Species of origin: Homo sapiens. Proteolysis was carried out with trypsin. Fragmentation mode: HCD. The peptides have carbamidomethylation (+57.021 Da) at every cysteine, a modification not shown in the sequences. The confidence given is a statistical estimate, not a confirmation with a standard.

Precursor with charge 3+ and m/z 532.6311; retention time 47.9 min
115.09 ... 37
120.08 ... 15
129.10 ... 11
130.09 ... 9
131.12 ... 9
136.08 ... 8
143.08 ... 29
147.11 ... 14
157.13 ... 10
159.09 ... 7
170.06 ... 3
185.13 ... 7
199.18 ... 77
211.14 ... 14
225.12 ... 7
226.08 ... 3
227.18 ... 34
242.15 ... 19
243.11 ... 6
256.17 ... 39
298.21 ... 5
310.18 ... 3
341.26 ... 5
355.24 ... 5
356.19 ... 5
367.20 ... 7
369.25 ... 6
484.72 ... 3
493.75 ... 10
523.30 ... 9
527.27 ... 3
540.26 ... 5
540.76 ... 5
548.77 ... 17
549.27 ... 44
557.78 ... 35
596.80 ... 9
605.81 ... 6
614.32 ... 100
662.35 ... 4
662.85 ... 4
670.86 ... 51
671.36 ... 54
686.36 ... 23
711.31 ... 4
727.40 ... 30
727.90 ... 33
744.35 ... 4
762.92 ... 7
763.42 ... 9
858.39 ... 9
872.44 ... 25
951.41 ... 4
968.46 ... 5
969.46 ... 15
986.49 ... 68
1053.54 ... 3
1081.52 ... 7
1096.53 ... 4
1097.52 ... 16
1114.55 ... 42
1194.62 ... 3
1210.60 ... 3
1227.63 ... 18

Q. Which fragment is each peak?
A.
115.09	a2
129.10	y1-H2O
130.09	y1-NH3
136.08	Y immonium
143.08	b2
147.11	y1
157.13	internal AL-CO
159.09	W immonium
185.13	internal AL
199.18	internal LI-CO
227.18	internal LI
242.15	internal IQ
243.11	internal QN
256.17	b3
298.21	internal ALI
310.18	y2
341.26	a4
355.24	internal IIQ
356.19	internal IQN
367.20	y3
369.25	b4
493.75	y7^2
523.30	y4
540.26	internal YRGY
549.27	y8-NH3^2
557.78	y8^2
605.81	y9-NH3^2
614.32	y9^2
662.35	y10-NH3^2
662.85	y10-NH3^2 isotope
670.86	y10^2
671.36	y10^2 isotope
686.36	y5
727.40	y11^2
727.90	y11^2 isotope
762.92	y12^2
763.42	y12^2 isotope
872.44	y6
969.46	y7-NH3
986.49	y7
1097.52	y8-NH3
1114.55	y8
1210.60	y9-NH3
1227.63	y9

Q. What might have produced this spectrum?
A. AALIIQNWYRGYK
Match confidence: almost certain

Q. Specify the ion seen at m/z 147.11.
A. The signal at m/z 147.11 corresponds to y1, namely the last residue (K), charge 1+.

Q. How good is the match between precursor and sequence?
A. Calc. m/z 532.6279, error +5.9 ppm.

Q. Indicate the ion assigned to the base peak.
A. The m/z 614.32 peak is y9^2, meaning the last 9 residues (IQNWYRGYK), charge 2+.

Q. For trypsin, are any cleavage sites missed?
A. Missed sites: 1, after R10.